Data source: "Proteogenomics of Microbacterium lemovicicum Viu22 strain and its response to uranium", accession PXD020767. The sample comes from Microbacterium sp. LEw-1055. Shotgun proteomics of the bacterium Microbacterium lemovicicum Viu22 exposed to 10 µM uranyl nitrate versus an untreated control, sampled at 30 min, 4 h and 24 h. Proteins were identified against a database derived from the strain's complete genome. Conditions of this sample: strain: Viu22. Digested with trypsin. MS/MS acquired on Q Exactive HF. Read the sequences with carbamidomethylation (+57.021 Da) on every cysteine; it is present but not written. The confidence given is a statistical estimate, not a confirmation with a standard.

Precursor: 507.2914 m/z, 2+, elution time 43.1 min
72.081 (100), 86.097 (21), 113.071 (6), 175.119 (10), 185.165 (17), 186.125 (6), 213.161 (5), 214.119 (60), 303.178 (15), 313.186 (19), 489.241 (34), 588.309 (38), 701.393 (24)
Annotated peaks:
175.12 y1
303.18 y3
489.24 y5
588.31 y6
701.39 y7
214.12 b3
313.19 b4
186.13 a3
185.17 VI-28 internal
213.16 VI internal
72.08 V immonium
86.10 L/I immonium
First choice: GGVVIVGEGAR (firm, 99%)
Formula: C43H76N14O14; Cleavages seen: 6 of 10; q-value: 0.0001; Precursor neutral mass: 1012.568 Da